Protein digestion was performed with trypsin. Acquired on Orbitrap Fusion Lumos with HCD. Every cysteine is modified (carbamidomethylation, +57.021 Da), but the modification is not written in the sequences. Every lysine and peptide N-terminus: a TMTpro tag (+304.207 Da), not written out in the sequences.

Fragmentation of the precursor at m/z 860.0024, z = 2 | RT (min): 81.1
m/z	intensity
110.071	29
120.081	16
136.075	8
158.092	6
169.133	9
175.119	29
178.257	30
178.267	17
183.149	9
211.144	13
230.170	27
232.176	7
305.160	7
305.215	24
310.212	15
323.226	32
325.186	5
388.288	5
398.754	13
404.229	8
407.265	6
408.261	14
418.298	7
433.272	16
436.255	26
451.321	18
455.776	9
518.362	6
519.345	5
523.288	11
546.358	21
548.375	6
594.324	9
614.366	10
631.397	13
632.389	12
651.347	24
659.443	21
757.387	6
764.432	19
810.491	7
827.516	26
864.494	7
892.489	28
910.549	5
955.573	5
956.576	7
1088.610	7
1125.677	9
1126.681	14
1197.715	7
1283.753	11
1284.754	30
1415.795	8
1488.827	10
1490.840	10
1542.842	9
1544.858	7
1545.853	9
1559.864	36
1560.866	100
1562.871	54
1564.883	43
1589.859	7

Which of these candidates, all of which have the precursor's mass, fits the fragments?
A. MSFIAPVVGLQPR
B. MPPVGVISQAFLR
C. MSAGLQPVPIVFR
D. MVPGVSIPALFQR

C; MSAGLQPVPIVFR. Compare the matched b and y ions: 6 for A, 5 for B, 13 for C and 4 for D.

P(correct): 0.99
Fragment ions: 175.119 y1; 631.397 y5; 827.516 y7; 955.573 y8; 1125.677 y10; 1283.753 y12; 436.255 b1; 523.288 b2; 594.324 b3; 651.347 b4; 764.432 b5; 892.489 b6; 1088.610 b8; 158.092 y1-17; 305.160 y2-17; 404.229 y3-17; 614.366 y5-17; 810.491 y7-17; 408.261 a1; 864.494 a6; 310.212 int VPI; 325.186 int QPV; 407.265 int PVPI; 120.081 F immonium; 305.215 whole tag